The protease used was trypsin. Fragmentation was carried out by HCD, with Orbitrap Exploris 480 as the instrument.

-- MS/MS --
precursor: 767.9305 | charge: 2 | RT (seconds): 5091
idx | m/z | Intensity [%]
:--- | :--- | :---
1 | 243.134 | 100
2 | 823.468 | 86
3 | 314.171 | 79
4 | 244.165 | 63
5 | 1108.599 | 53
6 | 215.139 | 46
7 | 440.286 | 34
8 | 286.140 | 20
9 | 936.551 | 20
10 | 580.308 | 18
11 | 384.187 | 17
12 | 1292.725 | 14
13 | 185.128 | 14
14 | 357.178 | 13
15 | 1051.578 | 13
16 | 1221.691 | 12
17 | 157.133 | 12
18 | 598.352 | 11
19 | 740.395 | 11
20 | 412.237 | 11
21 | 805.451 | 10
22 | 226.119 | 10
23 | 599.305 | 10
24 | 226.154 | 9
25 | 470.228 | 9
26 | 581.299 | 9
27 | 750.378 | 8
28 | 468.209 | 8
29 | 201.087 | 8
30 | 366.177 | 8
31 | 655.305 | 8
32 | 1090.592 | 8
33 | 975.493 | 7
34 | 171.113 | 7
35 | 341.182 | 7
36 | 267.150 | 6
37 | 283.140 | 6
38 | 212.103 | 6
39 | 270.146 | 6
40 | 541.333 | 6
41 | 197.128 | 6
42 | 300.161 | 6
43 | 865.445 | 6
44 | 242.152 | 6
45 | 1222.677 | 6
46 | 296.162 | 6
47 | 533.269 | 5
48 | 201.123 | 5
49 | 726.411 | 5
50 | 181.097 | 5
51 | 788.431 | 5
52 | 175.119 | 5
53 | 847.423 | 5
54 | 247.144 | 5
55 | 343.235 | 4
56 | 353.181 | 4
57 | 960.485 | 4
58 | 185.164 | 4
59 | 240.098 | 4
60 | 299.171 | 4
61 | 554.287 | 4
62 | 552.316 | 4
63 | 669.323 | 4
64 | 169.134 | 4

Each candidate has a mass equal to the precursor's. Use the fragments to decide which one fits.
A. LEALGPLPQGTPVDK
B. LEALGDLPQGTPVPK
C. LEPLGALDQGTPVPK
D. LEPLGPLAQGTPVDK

Select B (LEALGDLPQGTPVPK). Ion matches (b and y): 6 for A, 16 for B, 8 for C and 2 for D.

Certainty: 0.99
Fragment matches: b2 = 243.134 | y8 = 823.468 | b3 = 314.171 | y2 = 244.165 | y11 = 1108.599 | a2 = 215.139 | y4 = 440.286 | internal-LGD = 286.140 | y9 = 936.551 | internal-PQGTPV = 580.308 | internal-PQGT = 384.187 | y13 = 1292.725 | internal-AL = 185.128 | internal-ALGD = 357.178 | y10 = 1051.578 | y12 = 1221.691 | internal-AL-CO = 157.133 | y6 = 598.352 | y8++ = 412.237 | y8-H2O = 805.451 | internal-PQ = 226.119 | b6 = 599.305 | y2-H2O = 226.154 | b6-H2O = 581.299 | internal-EA = 201.087 | y11-H2O = 1090.592 | internal-LG = 171.113 | internal-PQG = 283.140 | y5 = 541.333 | internal-PV = 197.128 | internal-ALG = 242.152 | b3-H2O = 296.162 | y7 = 726.411 | y3 = 343.235 | internal-PV-CO = 169.134